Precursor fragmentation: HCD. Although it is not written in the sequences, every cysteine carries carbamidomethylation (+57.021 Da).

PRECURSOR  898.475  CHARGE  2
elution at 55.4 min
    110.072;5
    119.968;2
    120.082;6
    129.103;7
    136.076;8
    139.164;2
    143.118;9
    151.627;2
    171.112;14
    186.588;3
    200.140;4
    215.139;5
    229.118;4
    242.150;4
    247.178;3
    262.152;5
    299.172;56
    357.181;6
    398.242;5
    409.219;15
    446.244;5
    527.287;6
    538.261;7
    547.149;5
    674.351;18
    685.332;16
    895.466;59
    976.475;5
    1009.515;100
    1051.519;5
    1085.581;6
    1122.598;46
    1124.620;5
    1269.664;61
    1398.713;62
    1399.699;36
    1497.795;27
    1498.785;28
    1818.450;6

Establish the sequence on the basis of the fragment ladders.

The precursor has m/z 898.475 and charge 2+, which gives a neutral mass of 1794.935 Da.

y-ion ladder, read starting at the C-terminus, from H2O plus a proton (19.018):
y2 262.152: +243.134 = maybe D + K, or R + S; order not shown
y3 409.219: +147.067 = F
y4 538.261: +129.042 = E
y5 685.332: +147.071 = F
y7 895.466: +210.134 = maybe L/I + P; order not shown
y8 1009.515: +114.049 = N
y9 1122.598: +113.083 = L/I
y10 1269.664: +147.066 = F
y11 1398.713: +129.049 = E
y12 1497.795: +99.082 = V
Remainder from the last y ion to MH+: 298.15 = an open gap

Starting from a proton (1.007), the b series reads from the N-terminus:
b2 171.112: +170.105 = maybe A + V, or G + L/I; order not shown
b3 299.172: +128.060 = Q
b4 398.242: +99.070 = V
b5 527.287: +129.045 = E
b6 674.351: +147.064 = F

Sequence with mass gaps: [170.105 Da]QVEFLN[210.134 Da]FEF[243.134 Da]. Each L may be isoleucine.

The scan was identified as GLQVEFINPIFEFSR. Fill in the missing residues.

The gap of 170.105 is GL, calculated 170.106.
The gap of 210.134 is PI, calculated 210.137.
The gap of 243.134 is SR, calculated 243.133.
Its calculated mass is 1794.930 Da, and the precursor gives 1794.935.

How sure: 99%
Explained peaks:
120.082	imm(F)
143.118	a2
171.112	b2
229.118	int VE
242.150	int LQ
262.152	y2
299.172	b3
398.242	b4
409.219	y3
527.287	b5
538.261	y4
674.351	b6
685.332	y5
895.466	y7
1009.515	y8
1122.598	y9
1269.664	y10
1398.713	y11
1497.795	y12